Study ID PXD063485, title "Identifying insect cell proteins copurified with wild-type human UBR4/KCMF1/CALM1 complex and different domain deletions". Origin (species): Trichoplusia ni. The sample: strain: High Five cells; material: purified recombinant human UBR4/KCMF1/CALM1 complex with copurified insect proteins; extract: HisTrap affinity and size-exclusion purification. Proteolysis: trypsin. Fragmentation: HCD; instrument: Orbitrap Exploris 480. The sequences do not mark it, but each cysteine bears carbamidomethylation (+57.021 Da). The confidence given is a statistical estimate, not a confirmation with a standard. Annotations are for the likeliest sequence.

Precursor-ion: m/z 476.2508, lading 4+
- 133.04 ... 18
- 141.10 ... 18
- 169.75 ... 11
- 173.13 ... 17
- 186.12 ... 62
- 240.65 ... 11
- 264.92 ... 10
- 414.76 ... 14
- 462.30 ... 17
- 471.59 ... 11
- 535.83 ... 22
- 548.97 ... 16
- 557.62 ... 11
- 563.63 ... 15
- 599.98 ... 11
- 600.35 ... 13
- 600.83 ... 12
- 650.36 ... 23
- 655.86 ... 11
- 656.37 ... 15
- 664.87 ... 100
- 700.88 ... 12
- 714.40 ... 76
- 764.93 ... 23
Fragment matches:
m/z 414.76: y6^2
m/z 535.83: y8^2 +LE
m/z 600.35: y9^2 +E
m/z 664.87: y10^2 +E
m/z 714.40: y11^2 +V
m/z 764.93: y12^2 +T
m/z 563.63: y13^3 +C
m/z 655.86: y10-H2O^2
m/z 186.12: a2
m/z 133.04: imm C(cam)
m/z 656.37: y10-H2O^2 isotope
First choice: NVCTVEELERQLRQK
Estimated probability: 0.99
Formula: C78H136N26O27S | Calculated monoisotopic mass: 1900.9789 Da | Error: -2.5 ppm | Species: Trichoplusia ni | Observed mass: 1900.974 Da | Residues the ladder does not order: N1-V2, L8-E9, R10-K15